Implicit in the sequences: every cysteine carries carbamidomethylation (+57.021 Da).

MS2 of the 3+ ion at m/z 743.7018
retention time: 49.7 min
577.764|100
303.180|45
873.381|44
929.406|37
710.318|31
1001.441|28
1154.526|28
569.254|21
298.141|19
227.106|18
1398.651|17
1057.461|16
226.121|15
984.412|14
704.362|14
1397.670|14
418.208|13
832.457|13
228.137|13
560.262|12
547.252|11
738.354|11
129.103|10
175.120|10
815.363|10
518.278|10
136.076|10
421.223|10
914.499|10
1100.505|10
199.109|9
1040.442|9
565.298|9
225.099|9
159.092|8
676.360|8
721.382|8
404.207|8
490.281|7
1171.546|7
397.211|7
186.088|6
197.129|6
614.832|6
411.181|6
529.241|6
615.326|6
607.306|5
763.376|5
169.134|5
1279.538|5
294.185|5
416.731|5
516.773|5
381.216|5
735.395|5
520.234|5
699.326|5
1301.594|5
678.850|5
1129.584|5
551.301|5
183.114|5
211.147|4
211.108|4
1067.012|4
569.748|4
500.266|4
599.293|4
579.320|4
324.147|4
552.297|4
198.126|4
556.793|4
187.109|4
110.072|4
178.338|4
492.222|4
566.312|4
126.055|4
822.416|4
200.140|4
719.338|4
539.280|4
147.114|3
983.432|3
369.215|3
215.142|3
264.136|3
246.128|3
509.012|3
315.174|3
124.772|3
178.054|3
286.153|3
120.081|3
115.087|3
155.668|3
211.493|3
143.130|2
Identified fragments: y1 +R at 175.120, y3 +GA at 303.180, y4 +D at 418.208, y5 +E at 547.252, y6 +Y at 710.318, y7 +Y at 873.381, y8 +Q at 1001.441, y9 +V at 1100.505, y10 +A at 1171.546, y12(2+) +PE at 699.326, y13(2+) +K at 763.376, b3 +PPV at 294.185, b4 +S at 381.216, b5 +H at 518.278, b6 +W at 704.362, b7 +K at 832.457, b7(2+) at 416.731, b10 +PEA at 1129.584, b10(2+) at 565.298, b11(2+) +V at 614.832, y3-NH3 at 286.153, y5-H2O at 529.241, y8-H2O at 983.432, y8-NH3 at 984.412, y8-H2O(2+) at 492.222, y10-NH3 at 1154.526, y10-NH3(2+) at 577.764, b5-H2O at 500.266, a5 at 490.281, a6 at 676.360, int(PV-CO) at 169.134, int(VS) at 187.109, int(PV) at 197.129, int(PE-CO) at 199.109, int(VQ-CO) at 200.140, int(SH) at 225.099, int(PE) at 227.106, int(VQ) at 228.137, int(PEA) at 298.141, int(HW) at 324.147, int(PEAV) at 397.211, int(SHW) at 411.181, int(PVSH) at 421.223, int(SHWK) at 539.280, int(PVSHW) at 607.306, int(PVSHWK) at 735.395, Imm-H at 110.072, Imm-Y at 136.076, Imm-W at 159.092
Proposed peptides:
1) PPVSHWKPEAVQYYEDGAR, confident
Mods: none; Molecular formula: C102H145N27O30; Precursor error: +8.3 ppm; Bond coverage: 14 of 18; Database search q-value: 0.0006; Neutral mass: 2228.084 Da; Specificity: one end was not made by the enzyme; Stretches of unproven order: P1-V3, P8-E9, G17-A18

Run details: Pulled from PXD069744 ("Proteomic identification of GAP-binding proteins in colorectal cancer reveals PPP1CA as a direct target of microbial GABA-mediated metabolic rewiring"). The sample is from Homo sapiens. The sample: strain: RKO; material: cell lysate; health: colorectal cancer; treatment: vehicle (DMSO). Protease for the digest: trypsin. Data were collected with HCD fragmentation on Orbitrap Fusion Lumos.